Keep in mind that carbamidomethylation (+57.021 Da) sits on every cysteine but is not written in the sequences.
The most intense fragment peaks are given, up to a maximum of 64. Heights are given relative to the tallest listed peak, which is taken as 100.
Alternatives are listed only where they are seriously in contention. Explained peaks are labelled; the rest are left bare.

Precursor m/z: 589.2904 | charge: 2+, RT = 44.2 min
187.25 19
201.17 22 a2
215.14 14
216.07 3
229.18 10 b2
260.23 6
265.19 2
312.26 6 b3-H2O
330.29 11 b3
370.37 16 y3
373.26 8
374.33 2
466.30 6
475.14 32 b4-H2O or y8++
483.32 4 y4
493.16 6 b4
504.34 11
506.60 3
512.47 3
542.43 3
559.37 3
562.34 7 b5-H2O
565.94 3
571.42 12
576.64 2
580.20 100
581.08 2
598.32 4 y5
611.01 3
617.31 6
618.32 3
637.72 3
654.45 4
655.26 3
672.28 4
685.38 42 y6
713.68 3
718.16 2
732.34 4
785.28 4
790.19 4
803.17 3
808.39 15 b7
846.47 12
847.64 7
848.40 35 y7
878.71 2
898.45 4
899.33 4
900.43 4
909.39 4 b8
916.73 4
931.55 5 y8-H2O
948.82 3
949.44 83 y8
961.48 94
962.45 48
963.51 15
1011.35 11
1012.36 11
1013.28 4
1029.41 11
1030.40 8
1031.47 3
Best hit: DITYSDLTLH
Posterior probability: 99%
Modifications: none
Chemical formula: C52H80N12O19
Theoretical neutral mass: 1176.5663 Da
Mass error: -0.0 ppm
Intensity explained: 38%
Bond coverage: 7 of 9
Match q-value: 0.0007
Measured neutral mass: 1176.566 Da
Specificity: one end was not made by the enzyme

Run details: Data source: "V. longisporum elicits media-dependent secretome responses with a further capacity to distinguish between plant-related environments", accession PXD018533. Species: Verticillium longisporum. Experimental condition: strain: Vl43; material: culture supernatant (exoproteome); medium: simulated xylem medium; time: 4 days in test medium after 4 days pre-culture. Peptides were produced with trypsin as the protease. Which instrument and fragmentation? LTQ Orbitrap Velos and CID. Fragments were measured at unit resolution, so match them within 0.5 m/z.